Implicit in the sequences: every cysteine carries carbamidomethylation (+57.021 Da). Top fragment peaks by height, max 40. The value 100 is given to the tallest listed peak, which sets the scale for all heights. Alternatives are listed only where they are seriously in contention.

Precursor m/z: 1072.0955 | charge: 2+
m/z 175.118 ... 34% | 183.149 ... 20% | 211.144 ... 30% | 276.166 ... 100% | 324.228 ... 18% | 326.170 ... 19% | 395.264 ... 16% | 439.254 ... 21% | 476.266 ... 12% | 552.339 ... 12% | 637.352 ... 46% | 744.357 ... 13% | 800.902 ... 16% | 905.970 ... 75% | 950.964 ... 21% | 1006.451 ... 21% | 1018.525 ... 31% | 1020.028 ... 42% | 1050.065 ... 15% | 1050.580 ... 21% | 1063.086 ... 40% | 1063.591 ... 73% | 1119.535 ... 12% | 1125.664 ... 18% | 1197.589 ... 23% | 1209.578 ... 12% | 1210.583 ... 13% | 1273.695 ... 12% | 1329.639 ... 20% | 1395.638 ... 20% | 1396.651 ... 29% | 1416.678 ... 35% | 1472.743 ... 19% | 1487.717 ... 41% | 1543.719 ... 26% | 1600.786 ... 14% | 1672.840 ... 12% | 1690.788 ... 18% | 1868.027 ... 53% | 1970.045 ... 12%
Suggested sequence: VLAGLSISEVRPINFAAETR
Estimated confidence: weak, 60%
Precursor neutral mass: 2142.176 Da
Ions assigned: y(1) 175.118, PI-CO internal 183.149, PI internal 211.144, y(2) 276.166, y(11)^2+ 637.352, y(9) 1018.525, precursor-H2O^2+ 1063.086, precursor-NH3^2+ 1063.591, b(11) 1125.664, y(11) 1273.695, y(13)-NH3 1472.743, b(18) 1868.027

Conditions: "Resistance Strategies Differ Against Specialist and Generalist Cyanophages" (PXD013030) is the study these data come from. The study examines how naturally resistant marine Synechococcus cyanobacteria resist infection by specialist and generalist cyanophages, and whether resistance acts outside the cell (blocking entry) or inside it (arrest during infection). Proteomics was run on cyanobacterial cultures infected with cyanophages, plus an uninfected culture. Sample conditions: organism: Synechococcus; treatment: uninfected. Digestion was done with trypsin. Note that the data were acquired on Q Exactive with HCD fragmentation.